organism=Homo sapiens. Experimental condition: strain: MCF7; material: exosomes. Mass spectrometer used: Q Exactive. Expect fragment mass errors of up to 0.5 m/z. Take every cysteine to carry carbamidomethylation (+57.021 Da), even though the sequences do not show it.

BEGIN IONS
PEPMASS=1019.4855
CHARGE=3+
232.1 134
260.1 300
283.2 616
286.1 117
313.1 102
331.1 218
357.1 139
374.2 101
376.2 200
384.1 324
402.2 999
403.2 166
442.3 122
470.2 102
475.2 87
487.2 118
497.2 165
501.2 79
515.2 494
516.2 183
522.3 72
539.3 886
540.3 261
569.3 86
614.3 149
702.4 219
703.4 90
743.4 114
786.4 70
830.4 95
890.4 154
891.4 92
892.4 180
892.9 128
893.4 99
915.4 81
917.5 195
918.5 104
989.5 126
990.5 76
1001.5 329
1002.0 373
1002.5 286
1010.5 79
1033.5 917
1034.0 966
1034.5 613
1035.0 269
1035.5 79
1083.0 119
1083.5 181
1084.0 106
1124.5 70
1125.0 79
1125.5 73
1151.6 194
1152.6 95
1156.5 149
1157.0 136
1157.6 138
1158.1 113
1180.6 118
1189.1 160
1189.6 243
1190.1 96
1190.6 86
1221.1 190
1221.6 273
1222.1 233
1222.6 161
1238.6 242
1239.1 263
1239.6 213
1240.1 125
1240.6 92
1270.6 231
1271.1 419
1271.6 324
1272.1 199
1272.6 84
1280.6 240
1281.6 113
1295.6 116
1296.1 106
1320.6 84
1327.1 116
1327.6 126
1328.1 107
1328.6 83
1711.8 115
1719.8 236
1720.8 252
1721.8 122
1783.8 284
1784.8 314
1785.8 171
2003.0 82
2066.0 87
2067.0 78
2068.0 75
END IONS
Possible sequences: unknown
Precursor neutral mass: 3055.435 Da